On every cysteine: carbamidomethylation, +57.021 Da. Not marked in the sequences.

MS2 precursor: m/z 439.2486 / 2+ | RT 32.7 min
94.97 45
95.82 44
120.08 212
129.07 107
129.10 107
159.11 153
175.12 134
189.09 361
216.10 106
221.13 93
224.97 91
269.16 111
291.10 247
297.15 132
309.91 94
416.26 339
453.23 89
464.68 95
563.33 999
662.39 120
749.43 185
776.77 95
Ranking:
1. GASVFGIAR | 0.99
Precursor error: +1.0 ppm
Share of listed intensity explained: 59%
Source protein: Short-chain dehydrogenase/reductase SDR (MSMEI_4257, I7FPS4)
Protein positions: 30-38
Species: Mycolicibacterium smegmatis
Labelled peaks: 563.33 [y5], 416.26 [y4], 120.08 [imm(F)], 749.43 [y7], 175.12 [y1], 297.15 [b4-H2O], 662.39 [y6], 129.07 [b2], 216.10 [b3]

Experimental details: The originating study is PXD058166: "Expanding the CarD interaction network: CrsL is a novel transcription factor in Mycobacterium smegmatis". Origin (species): Mycolicibacterium smegmatis. Conditions of this sample: material: cells; genotype: CarD-FLAG; treatment: anhydrotetracycline induction; dose: 1 ng/mL anhydrotetracycline; time: stationary phase (24 h); medium: Middlebrook 7H9 with 0.2% glycerol and 0.05% Tween 80; extract: anti-FLAG immunoprecipitation eluate. The digesting enzyme was trypsin. The mass spectrometer used was Orbitrap Fusion Lumos, with HCD as the fragmentation method.